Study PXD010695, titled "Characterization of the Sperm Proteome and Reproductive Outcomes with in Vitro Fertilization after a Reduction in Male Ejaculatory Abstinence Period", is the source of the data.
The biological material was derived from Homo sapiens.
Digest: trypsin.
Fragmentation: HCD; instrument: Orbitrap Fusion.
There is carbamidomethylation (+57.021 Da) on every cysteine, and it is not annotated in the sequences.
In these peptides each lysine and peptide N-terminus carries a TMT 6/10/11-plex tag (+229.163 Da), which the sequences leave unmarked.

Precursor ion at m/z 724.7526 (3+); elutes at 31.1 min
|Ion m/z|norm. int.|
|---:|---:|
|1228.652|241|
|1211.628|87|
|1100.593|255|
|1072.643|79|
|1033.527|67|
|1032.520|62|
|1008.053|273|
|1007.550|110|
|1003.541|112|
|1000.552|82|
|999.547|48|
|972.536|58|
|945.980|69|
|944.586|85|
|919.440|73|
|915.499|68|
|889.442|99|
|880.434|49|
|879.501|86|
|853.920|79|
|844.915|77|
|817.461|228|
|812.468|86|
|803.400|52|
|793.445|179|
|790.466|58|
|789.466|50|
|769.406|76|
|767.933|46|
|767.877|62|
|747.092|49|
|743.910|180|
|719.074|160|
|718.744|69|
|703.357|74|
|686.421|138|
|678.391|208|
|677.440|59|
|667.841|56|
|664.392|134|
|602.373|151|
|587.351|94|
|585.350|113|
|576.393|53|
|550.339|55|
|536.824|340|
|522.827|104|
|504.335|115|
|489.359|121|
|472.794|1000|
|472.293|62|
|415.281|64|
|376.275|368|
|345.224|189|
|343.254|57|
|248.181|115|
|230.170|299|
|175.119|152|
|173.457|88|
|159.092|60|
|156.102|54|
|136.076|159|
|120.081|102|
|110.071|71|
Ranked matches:
1. LKEDQPWMVIEGIR, probability 90%
Modified residues: only the fixed ones | Elemental formula: C93[13C]8H164N22[15N]2O26S | Calculated mass: 2171.2178 Da | Precursor mass error: +8.3 ppm | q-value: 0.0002 | Organism: Homo sapiens | Residues the ladder does not order: K2-E3, I10-E11, G12-I13
Fragment assignments: y1 +R (175.12); y3 +GI (345.22); y5 +IE (587.35); y6 +V (686.42); y7 +M (817.46); y8 +W (1003.54); y9 +P (1100.59); y10 +Q (1228.65); y13^2+ +KED (915.50); b1 +L (343.25); b3^2+ +KE (415.28); b4 +D (944.59); b4^2+ (472.79); b5 +Q (1072.64); b5^2+ (536.82); b6^2+ +P (585.35); b7^2+ +W (678.39); b8^2+ +M (743.91); b9^2+ +V (793.45); y10-NH3 (1211.63); precursor-H2O^3+ (718.74); precursor-NH3^3+ (719.07); Imm-W (159.09); cleaved tag (230.17)